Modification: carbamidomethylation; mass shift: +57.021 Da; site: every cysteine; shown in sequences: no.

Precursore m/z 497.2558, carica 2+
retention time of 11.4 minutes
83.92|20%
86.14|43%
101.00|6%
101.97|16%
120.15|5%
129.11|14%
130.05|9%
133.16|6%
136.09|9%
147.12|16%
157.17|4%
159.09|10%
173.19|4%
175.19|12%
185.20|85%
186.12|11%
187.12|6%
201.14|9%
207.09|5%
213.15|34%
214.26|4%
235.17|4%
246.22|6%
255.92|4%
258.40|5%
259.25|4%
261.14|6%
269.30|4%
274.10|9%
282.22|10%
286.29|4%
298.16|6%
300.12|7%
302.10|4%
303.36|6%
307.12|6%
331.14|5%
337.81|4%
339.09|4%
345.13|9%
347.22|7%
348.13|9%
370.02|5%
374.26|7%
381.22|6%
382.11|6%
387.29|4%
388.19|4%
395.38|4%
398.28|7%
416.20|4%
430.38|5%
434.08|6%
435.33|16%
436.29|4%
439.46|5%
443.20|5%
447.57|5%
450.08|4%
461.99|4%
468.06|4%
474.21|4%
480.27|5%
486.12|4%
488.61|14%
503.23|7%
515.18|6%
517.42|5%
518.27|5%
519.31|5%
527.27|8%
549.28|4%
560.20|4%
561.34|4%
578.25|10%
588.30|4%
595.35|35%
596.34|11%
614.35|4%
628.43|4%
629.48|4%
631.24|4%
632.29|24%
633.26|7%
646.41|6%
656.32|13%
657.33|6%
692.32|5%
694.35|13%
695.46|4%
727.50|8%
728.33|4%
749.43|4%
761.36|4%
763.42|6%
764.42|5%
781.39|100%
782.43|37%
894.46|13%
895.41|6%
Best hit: VLSVCSSNK (0.99)
Formula: C40H72N12O15S; Matched intensity: 52%; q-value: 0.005; Protein match: Catenin beta-1 (CTNNB1, P35222); Location: 346-354; Organism: Homo sapiens; Measured neutral mass: 992.497 Da
Identified fragments: L/I immonium (86.14), y1-H2O (129.11), y1 (147.12), a2 (185.20), b2 (213.15), y2 (261.14), b3-H2O (282.22), b3 (300.12), y3-NH3 (331.14), y3 (348.13), y4 (435.33), y4 13C (436.29), p-H2O++ (488.61), y5-NH3 (578.25), y5 (595.35), y5 13C (596.34), b6-H2O (628.43), b6 (646.41), y6 (694.35), y6 13C (695.46), y7-H2O (763.42), y7 (781.39), y7 13C (782.43), y8 (894.46), y8 13C (895.41)

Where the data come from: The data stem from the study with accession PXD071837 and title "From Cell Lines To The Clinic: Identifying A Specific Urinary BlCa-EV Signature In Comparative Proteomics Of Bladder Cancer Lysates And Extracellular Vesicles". The sample under study is from Homo sapiens. Protease: trypsin. Spectra were acquired by HCD fragmentation; the instrument was Orbitrap Eclipse. Low-resolution MS/MS; allow 0.5 m/z on fragment masses.